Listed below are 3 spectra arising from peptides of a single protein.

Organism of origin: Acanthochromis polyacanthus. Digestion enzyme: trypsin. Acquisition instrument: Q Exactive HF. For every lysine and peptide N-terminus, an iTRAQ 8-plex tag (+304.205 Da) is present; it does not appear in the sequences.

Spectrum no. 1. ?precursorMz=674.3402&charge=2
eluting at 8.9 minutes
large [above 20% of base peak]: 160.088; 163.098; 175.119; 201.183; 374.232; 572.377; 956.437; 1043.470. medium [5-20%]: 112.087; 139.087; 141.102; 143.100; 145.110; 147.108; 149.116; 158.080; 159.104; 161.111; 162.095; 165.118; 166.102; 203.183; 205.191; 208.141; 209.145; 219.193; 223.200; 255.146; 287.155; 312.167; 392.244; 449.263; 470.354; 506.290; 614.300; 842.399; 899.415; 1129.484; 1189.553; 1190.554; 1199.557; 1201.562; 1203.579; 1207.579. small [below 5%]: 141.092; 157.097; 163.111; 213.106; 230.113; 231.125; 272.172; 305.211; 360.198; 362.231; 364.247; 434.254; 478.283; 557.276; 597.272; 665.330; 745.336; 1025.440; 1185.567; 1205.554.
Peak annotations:
112.087,Imm-R-NH3
175.119,y1
255.146,y2-NH3
272.172,y2
305.211,intact tag
312.167,y3-NH3
364.247,a1
392.244,b1
449.263,b2
506.290,b3
557.276,y7
597.272,y8-NH3
614.300,y8
665.330,prec-H2O^2
745.336,y9
842.399,y10
899.415,y11
956.437,y12
Call: SGGPMGGGGGGPR
Est. probability: 0.99

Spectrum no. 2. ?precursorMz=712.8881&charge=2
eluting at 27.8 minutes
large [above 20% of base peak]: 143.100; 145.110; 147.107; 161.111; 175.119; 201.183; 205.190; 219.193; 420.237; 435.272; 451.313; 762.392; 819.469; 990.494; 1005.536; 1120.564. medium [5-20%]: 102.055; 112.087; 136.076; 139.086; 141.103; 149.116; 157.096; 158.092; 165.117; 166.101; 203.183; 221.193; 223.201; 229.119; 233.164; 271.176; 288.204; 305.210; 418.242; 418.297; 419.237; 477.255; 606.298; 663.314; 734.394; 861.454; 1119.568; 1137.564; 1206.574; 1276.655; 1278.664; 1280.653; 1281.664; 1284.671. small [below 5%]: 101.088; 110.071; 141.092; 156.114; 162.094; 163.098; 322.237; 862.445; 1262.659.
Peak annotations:
102.055,Imm-E
112.087,Imm-R-NH3
157.096,GV internal
158.092,y1-NH3
175.119,y1
229.119,VE internal
271.176,y2-NH3
288.204,y2
305.210,intact tag
418.242,y3-NH3
420.237,b1
435.272,y3
477.255,b2
606.298,b3
663.314,b4
734.394,a5
762.392,b5
819.469,y7
861.454,b6
990.494,b7
1005.536,y9
1119.568,b8-H2O
1137.564,b8
Call: DGEGVVEFLR
Est. probability: 0.99

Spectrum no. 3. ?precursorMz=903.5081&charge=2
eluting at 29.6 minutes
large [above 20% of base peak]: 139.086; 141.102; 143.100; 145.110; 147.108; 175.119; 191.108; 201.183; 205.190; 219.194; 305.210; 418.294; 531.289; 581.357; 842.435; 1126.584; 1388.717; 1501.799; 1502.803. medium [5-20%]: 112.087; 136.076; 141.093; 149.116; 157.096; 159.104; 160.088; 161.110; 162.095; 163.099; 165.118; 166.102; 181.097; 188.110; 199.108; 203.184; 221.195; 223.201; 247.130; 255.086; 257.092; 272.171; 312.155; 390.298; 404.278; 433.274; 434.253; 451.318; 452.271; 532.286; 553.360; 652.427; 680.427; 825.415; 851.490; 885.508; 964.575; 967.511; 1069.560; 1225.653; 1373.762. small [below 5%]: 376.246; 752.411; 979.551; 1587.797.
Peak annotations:
112.087,Imm-R-NH3
136.076,Imm-Y
175.119,y1
305.210,intact tag
312.155,PVD internal
390.298,a1
418.294,b1
531.289,y4
553.360,a2
581.357,b2
652.427,a3
680.427,b3
825.415,y7-NH3
842.435,y7
851.490,b5
964.575,b6
1069.560,y9
1126.584,y10
1225.653,y11
1388.717,y12
Call: IYVGNLPVDVQER
Est. probability: 0.99

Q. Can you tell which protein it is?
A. Serine/arginine-rich splicing factor 9 (A0A3Q1GDV9).

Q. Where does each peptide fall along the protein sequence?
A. IYVGNLPVDVQER (6-18), SGGPMGGGGGGPR (84-96), DGEGVVEFLR (142-151).

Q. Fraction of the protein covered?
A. 36 of its 244 residues (15%).